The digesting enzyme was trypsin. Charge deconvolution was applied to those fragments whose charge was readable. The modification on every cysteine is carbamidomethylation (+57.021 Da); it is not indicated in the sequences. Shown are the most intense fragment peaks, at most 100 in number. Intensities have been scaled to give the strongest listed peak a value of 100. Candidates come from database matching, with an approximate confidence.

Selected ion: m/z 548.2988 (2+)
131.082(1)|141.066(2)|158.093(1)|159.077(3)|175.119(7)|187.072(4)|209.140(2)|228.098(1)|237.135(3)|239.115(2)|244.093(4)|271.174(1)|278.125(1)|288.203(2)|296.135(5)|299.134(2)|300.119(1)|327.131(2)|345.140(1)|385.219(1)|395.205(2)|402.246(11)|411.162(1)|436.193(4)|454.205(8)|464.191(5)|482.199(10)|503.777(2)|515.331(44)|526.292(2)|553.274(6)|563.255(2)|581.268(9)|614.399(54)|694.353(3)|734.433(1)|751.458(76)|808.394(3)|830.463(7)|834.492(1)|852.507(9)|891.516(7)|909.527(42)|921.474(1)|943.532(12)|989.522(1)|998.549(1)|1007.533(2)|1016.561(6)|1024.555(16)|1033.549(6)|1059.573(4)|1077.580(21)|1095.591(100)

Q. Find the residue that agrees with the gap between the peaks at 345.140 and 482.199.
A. The separation is 137.059, consistent with histidine (H) at residue mass 137.059.

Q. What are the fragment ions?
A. y1 +R (175.12), y2 +L (288.20), y3 +N (402.25), y4 +I (515.33), y5 +V (614.40), y6 +H (751.46), y7 +T (852.51), y8 +G (909.53), y9 +D (1024.56), b2 +AD (187.07), b3 +G (244.09), b4 +T (345.14), b5 +H (482.20), b6 +V (581.27), b7 +I (694.35), b8 +N (808.39), b9 +L (921.47), y1-NH3 (158.09), y2-NH3 (271.17), y3-NH3 (385.22), y6-NH3 (734.43), y7-H2O (834.49), y8-H2O (891.52), y9-NH3 (1007.53), y9-H2O^2 (503.78), b4-H2O (327.13), b5-H2O (464.19), b6-H2O (563.26), a2 (159.08), a5 (454.21), a6 (553.27), precursor (1095.59), int(HV-CO) (209.14), int(HV) (237.14), int(TH) (239.12), int(GTH-H2O) (278.13), int(GTH) (296.14), int(GTHV) (395.21), int(DGTH) (411.16)

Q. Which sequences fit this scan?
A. ADGTHVINLR
ID confidence: confident

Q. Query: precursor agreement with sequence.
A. The theoretical value, m/z 548.2989, yields a relative error of -0.2 ppm.